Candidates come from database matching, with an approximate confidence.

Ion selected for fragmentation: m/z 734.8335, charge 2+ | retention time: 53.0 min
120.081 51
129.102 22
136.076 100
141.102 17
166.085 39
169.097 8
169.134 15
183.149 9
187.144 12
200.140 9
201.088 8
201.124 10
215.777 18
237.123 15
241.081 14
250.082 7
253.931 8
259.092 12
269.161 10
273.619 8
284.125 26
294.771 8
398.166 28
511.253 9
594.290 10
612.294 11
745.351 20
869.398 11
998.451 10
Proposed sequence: NPADITQEEYAAF, firm, 99%
Chemical formula: C65H93N15O24
Precursor error: +0.4 ppm
Share of listed intensity explained: 69%
Backbone bonds with an ion: 7 of 12
Cleavage: one end was not made by the enzyme
Fragment annotation: 120.081 -> F immonium; 136.076 -> Y immonium; 141.102 -> internal PA-CO; 166.085 -> y(1); 169.097 -> internal PA; 237.123 -> y(2); 241.081 -> internal EE-H2O; 259.092 -> internal EE; 284.125 -> internal PAD; 398.166 -> b(4); 511.253 -> b(5); 594.290 -> b(6)-H2O; 612.294 -> b(6); 869.398 -> b(8); 998.451 -> b(9)

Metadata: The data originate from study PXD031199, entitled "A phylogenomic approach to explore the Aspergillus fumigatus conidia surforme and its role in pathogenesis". Sample details: material: conidial surface peptides (trypsin shaving); medium: potato dextrose agar. The peptides result from digestion with trypsin. MS instrument: Q Exactive HF.